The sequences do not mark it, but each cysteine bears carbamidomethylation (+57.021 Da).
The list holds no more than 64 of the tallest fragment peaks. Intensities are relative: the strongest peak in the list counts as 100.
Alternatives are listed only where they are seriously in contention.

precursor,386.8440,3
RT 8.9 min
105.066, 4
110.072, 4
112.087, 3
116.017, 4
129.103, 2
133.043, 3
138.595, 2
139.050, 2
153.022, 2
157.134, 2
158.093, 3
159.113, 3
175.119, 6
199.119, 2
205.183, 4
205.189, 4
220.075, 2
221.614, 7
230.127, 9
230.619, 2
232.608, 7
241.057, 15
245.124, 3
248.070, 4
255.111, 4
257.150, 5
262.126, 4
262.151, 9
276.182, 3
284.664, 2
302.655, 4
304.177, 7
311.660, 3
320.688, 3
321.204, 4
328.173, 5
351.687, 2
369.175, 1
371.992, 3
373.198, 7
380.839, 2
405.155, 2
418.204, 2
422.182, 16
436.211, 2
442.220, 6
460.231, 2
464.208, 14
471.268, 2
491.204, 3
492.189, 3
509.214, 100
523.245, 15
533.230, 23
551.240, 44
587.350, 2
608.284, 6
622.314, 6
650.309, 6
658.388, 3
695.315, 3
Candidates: {"RFCSVSCSR": "confident"}
Error: +2.7 ppm
Matched intensity: 70%
Bond coverage: 7 of 8
Neutral mass: 1157.510 Da
Residues the ladder does not order: R1-F2
Annotation: R-NH3 immonium 112.087, C(cam) immonium 133.043, y1-NH3 158.093, y1 175.119, internal CS-CO 220.075, b3 2+ 232.608, y2-NH3 245.124, internal CS 248.070, y4 2+ 255.111, y2 262.151, a2 276.182, b2 304.177, b6 2+ 369.175, prec-H2O 3+ 380.839, y3-NH3 405.155, y3 422.182, a3 436.211, b3 464.208, y4-H2O 491.204, y4-NH3 492.189, y4 509.214, a4 523.245, b4-H2O 533.230, b4 551.240, y5 608.284, a5 622.314, b5 650.309, y6 695.315

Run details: The biological source of the sample is Homo sapiens. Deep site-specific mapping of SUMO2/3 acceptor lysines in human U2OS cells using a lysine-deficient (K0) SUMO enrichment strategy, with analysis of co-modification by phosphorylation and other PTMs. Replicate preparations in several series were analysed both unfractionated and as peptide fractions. The sample: strain: U2OS; material: cells; method: Q Exactive HF; fraction: F6. Proteins were subjected to digestion with trypsin. Ion dissociation was performed by HCD.